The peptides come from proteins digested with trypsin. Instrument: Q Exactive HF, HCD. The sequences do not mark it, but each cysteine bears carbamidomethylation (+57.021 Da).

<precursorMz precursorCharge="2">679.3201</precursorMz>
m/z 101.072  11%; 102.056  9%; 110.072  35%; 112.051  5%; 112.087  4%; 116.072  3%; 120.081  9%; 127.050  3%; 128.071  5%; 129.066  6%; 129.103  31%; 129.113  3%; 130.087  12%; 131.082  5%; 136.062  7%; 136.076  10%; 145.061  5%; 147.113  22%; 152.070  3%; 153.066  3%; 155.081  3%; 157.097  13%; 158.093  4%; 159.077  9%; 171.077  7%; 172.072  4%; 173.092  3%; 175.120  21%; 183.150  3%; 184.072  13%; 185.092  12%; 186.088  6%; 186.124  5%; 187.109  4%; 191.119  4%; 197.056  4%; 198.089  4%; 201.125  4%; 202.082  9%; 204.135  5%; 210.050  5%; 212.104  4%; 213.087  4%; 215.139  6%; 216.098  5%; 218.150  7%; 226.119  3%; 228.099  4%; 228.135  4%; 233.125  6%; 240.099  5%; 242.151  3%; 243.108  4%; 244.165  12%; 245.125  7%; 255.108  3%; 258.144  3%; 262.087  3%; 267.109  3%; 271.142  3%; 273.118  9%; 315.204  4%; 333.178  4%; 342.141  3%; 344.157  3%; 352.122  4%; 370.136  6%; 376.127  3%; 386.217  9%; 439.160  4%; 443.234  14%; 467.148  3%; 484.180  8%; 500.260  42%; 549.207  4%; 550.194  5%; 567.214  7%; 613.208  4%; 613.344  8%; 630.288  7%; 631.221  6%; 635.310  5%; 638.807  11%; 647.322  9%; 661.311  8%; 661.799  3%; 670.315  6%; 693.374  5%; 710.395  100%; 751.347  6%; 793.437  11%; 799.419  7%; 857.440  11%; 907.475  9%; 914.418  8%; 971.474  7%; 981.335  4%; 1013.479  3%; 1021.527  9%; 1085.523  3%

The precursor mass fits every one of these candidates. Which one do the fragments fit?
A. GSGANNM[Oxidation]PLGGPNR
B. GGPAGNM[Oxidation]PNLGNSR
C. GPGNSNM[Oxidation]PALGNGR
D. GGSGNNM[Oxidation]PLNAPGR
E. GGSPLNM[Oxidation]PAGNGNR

A - GSGANNM[Oxidation]PLGGPNR. Totals of matched b and y ions: 12 for A, 2 for B, 3 for C, 2 for D and 2 for E.

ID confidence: 99%
Peak identities: immonium R-NH3 (112.087) | b2-H2O (127.050) | immonium R (129.113) | b2 (145.061) | y1-NH3 (158.093) | y1 (175.120) | b3-H2O (184.072) | int(SGA-H2O) (198.089) | b3 (202.082) | int(GGP) (212.104) | int(SGA) (216.098) | int(LGG) (228.135) | int(GAN) (243.108) | a4 (245.125) | b4-H2O (255.108) | b4 (273.118) | b5-NH3 (370.136) | int(NNM[Oxidation]) (376.127) | y3 (386.217) | y4 (443.234) | b6-NH3 (484.180) | y5 (500.260) | y6 (613.344) | b7-NH3 (631.221) | p-CH4SO^2 (647.322) | p-H2O^2 (670.315) | y7-NH3 (693.374) | y7 (710.395) | y8-CH4SO (793.437) | y8 (857.440) | y9-CH4SO (907.475) | y9 (971.474) | y10-CH4SO (1021.527) | y10 (1085.523)